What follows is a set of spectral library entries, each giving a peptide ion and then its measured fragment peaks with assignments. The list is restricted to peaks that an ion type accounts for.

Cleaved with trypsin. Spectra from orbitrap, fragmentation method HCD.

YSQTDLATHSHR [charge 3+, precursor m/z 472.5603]
101.071   73 imm. Q
110.071   62 imm. H
136.075   1000 imm. Y
158.092   16 y1-NH3
175.118   148 y1
198.088   12 int SQ-H2O
199.071   23 int TD-H2O
216.097   96 int SQ
217.081   31 int TD
223.107   132 a2
225.098   14 int HS
230.113   13 int QT
251.102   35 b2
268.638   50 y4²⁺
312.177   43 y2
319.161   33 y5²⁺
327.129   20 int QTD-H2O
330.165   21 int TDL
345.141   11 int QTD
354.680   46 y6²⁺
361.151   16 b3-H2O
399.209   98 y3
402.216   14 y7-H2O²⁺
411.221   57 y7²⁺
432.171   14 int SQTD
468.738   30 y8²⁺
510.255   19 y9-H2O²⁺
519.258   77 y9²⁺
536.268   104 y4
574.282   32 y10-H2O²⁺
574.777   60 y10-NH3²⁺
617.798   19 y11-H2O²⁺
626.799   30 y11²⁺
637.315   117 y5
708.354   138 y6
821.435   54 y7
936.461   57 y8
1037.508   60 y9
Chance of being right: 99%

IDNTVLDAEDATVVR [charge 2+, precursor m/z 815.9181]
175.120   77 y1
201.123   33 a2
229.120   84 b2
331.127   53 int DNT
343.160   46 b3
426.195   126 b4-H2O
430.197   61 int DNTV
444.214   119 b4
525.274   118 b5-H2O
543.279   75 b5
545.337   141 y5
660.376   68 y6
789.419   104 y7
860.449   220 y8
957.465   46 y9-H2O
975.477   514 y9
1088.558   1000 y10
1187.633   209 y11
1288.693   93 y12
Chance of being right: 99%

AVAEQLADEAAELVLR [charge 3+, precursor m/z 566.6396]
143.118   568 a2
171.113   273 b2
173.093   148 int AE-CO
175.119   527 y1
187.072   89 int AD
201.087   283 int AE
217.083   95 int DE-CO
242.150   199 b3
245.077   328 int DE
258.108   84 int EQ
288.203   266 y2
316.115   150 int ADE
329.144   181 int AEQ
370.245   90 y3-NH3
371.193   175 b4
387.271   590 y3
499.251   159 b5
500.355   909 y4
612.336   226 b6
629.398   1000 y5
700.437   880 y6
771.471   524 y7
900.513   185 y8
909.426   121 b9-H2O
927.442   155 b9
1015.546   294 y9
1069.546   87 y10-NH3
1086.582   224 y10
Chance of being right: 99%

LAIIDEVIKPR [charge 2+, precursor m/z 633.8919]
157.134   208 a2
175.119   73 y1
185.128   470 b2
199.181   155 int II-CO
217.082   76 int DE-CO
227.175   73 int II
229.118   54 int ID
245.076   51 int DE
272.171   232 y2
298.213   345 b3
342.205   69 int IID
400.265   270 y3
428.749   109 y7²⁺
485.289   279 y8²⁺
513.351   244 y4
541.835   357 y9²⁺
577.353   165 y10²⁺
612.422   238 y5
741.459   333 y6
856.487   1000 y7
969.573   720 y8
1082.653   278 y9
1153.697   76 y10
Chance of being right: 99%